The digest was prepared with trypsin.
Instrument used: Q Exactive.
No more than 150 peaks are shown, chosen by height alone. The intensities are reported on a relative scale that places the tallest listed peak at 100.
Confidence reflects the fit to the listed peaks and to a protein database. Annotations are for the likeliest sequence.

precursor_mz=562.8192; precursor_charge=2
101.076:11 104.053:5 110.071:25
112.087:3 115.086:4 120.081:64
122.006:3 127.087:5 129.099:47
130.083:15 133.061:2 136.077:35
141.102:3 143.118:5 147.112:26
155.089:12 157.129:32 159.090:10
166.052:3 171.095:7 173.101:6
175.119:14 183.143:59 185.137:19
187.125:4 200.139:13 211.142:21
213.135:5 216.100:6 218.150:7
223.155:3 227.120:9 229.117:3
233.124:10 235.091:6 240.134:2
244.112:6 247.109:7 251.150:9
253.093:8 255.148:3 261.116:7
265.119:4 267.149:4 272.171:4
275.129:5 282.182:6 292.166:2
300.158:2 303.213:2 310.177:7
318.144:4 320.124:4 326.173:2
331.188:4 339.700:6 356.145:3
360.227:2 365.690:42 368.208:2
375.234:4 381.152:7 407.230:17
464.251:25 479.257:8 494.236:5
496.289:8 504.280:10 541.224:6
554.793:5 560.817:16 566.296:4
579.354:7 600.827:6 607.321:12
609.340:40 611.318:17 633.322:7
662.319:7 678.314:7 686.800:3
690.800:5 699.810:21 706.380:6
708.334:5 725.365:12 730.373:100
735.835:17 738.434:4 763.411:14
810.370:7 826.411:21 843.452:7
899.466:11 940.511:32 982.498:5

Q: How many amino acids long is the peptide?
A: Peptide length = 10 residues.

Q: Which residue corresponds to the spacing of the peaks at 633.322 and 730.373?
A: gap=97.051; residue=proline (P); residue mass=97.053

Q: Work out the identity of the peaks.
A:
175.119,y1
375.234,y3
504.280,y4
633.322,y5
730.373,y6
365.690,y6^2+
843.452,y7
940.511,y8
282.182,b3
112.087,immonium R-NH3

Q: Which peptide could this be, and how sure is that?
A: ALPLPEEVTR
Reliability: high
Another precursor seems to contribute: LLHDQVGVTNFGPYK, 3+, precursor 563.30. Ions: y1 147.112, y2 310.177, y3 407.230, y4 464.251, b5 607.321, y5 611.318, y6 725.365, b7 763.411, y7 826.411, y9 982.498